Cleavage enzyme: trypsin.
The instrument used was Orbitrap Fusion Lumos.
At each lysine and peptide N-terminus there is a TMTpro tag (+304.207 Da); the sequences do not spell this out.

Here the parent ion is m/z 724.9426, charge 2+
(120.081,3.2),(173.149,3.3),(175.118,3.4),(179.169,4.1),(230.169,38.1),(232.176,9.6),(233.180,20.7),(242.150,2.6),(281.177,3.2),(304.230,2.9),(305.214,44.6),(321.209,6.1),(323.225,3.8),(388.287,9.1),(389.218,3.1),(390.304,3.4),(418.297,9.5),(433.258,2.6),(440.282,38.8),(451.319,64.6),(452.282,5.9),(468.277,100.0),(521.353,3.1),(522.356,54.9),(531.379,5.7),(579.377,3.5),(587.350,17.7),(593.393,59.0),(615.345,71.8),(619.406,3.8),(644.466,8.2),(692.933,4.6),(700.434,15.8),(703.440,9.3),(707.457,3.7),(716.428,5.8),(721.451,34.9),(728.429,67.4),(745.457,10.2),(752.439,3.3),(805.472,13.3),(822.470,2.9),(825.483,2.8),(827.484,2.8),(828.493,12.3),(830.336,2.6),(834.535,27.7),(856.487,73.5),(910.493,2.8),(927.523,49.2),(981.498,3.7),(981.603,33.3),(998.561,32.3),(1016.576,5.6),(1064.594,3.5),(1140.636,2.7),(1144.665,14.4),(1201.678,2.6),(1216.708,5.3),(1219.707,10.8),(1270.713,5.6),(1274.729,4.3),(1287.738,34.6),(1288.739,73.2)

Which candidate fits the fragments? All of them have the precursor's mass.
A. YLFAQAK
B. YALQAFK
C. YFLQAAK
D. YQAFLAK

YFLQAAK, labeled C.

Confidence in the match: 99%
Ions assigned: 120.081 [immonium F] | 242.150 [internal-LQ] | 305.214 [cleaved tag] | 389.218 [internal-FLQ] | 440.282 [a1] | 451.319 [y1] | 468.277 [b1] | 522.356 [y2] | 587.350 [a2] | 593.393 [y3] | 615.345 [b2] | 700.434 [a3] | 703.440 [y4-H2O] | 716.428 [precursor-NH3++] | 721.451 [y4] | 728.429 [b3] | 828.493 [a4] | 834.535 [y5] | 856.487 [b4] | 910.493 [b5-NH3] | 927.523 [b5] | 981.603 [y6] | 998.561 [b6]